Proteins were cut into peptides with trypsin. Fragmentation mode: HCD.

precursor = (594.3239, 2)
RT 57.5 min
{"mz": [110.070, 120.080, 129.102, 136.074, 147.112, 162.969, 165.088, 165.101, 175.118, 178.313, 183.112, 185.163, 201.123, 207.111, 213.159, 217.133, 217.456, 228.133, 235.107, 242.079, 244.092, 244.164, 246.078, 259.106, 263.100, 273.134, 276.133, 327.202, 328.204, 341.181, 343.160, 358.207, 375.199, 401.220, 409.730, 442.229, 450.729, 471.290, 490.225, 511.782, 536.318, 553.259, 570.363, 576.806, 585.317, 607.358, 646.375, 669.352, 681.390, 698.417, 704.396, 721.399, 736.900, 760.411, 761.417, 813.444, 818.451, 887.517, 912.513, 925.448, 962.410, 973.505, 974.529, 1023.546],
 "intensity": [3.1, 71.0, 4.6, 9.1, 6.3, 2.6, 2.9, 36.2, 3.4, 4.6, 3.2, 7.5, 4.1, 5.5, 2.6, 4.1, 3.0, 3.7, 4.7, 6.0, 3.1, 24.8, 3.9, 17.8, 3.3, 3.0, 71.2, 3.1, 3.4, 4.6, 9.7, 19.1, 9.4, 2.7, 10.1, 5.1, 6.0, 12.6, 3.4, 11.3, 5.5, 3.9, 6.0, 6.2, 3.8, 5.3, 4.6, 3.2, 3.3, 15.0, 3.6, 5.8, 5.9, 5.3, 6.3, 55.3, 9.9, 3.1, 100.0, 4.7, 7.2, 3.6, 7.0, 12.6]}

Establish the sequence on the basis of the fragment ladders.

At charge 2+, a precursor m/z of 594.3239 gives a neutral mass of 1186.633 Da.

The y ions, taken from the C-terminus, build up from water plus a proton (19.018):
y1 147.112: +128.094 = K
y2 244.164: +97.052 = P
y3 358.207: +114.043 = N
y4 471.290: +113.083 = L/I
y5 570.363: +99.073 = V
y6 698.417: +128.054 = Q
y7 813.444: +115.027 = D
y8 912.513: +99.069 = V
Last y ion to whole peptide (MH+): 275.13 = a gap consistent with F + Q, or K + M(+15.99)

b series from the N-terminal end, starting value H+ (1.007):
b2 276.133: +275.126 = a gap consistent with F + Q, or K + M(+15.99)
b3 375.199: +99.066 = V
b4 490.225: +115.026 = D

So far the sequence reads [gap 275.126]VDQVLNPK, with masses in place of the unread parts. Leu and Ile weigh the same, so both are written L.

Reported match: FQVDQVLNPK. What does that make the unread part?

FQ weighs 275.127, for the gap of 275.126.
Calculated mass 1186.635 Da; observed 1186.633 Da.

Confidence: 99%
Peak identities:
- y8, 912.51
- b2, 276.13
- imm. F, 120.08
- y7, 813.44
- y2, 244.16
- y3, 358.21
- b2-NH3, 259.11
- y6, 698.42
- y4, 471.29
- y9-NH3, 1023.55
- y9-H2O++, 511.78
- internal QVD, 343.16
- b3, 375.20
- internal VL-CO, 185.16
- y1, 147.11
- y5, 570.36
- internal VDQV, 442.23
- y3-NH3, 341.18
- y1-H2O, 129.10
- precursor-H2O++, 585.32
- internal QV, 228.13
- b4, 490.23
- y6-NH3, 681.39
- internal VLN, 327.20
- internal DQ, 244.09
- internal VL, 213.16
Likely also present: KEDTPFEDPNATFIR (3+, m/z 593.96): y1 175.12, y4 536.32, y6 721.40, y7 818.45, b8 962.41